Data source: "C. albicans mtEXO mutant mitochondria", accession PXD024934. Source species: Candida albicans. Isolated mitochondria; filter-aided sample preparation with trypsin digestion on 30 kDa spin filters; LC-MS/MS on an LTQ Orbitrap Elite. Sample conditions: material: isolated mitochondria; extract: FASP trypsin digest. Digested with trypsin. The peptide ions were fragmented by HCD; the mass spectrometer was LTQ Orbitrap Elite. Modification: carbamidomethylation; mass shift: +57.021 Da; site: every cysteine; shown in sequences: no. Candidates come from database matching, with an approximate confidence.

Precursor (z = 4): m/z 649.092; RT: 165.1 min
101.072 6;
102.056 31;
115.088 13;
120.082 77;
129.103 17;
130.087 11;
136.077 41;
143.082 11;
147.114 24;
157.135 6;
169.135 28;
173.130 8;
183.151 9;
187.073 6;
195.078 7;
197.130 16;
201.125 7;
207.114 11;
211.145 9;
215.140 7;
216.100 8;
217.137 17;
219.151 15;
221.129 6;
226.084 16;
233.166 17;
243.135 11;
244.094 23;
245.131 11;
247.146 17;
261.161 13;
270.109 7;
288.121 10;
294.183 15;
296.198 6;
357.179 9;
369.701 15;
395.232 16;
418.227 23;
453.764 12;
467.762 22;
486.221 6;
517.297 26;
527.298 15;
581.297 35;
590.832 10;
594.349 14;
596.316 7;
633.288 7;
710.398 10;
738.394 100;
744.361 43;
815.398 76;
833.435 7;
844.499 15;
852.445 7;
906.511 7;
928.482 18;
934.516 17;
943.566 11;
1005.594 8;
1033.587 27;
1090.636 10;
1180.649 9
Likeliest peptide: AAIRDPNPVVFLENEIAYGETFK
Match confidence: 99%
Runners-up: none in contention
Molecular formula: C119H181N29O36 | Monoisotopic mass: 2592.3224 Da | Bond coverage: 14 of 22 | Taxon: Candida albicans | Neutral mass: 2592.339 Da | Residues the ladder does not order: I3-D5, P6-N7, L12-E15, G19-E20
Assignments:
102.06: imm. E
115.09: a2
120.08: imm. F
129.10: y1-H2O
130.09: y1-NH3
136.08: imm. Y
143.08: b2
147.11: y1
169.14: internal PV-CO
187.07: internal GE
197.13: internal PV
215.14: internal LE-CO
216.10: internal EN-CO
219.15: internal VF-CO
226.08: internal EN-H2O
233.17: internal FL-CO
243.14: internal LE
244.09: internal EN
247.15: internal VF
261.16: internal FL
270.11: internal GET-H2O
288.12: internal GET
294.18: y2
296.20: internal PVV
357.18: internal LEN
369.70: b7++
395.23: y3
418.23: b8++
467.76: b9++
486.22: internal LENE
517.30: b10++
527.30: b5
581.30: y5
590.83: b11++
710.40: a7
738.39: b7
744.36: y6
815.40: y7
833.44: b15++
928.48: y8
934.52: b9
1005.59: a10
1033.59: b10
1180.65: b11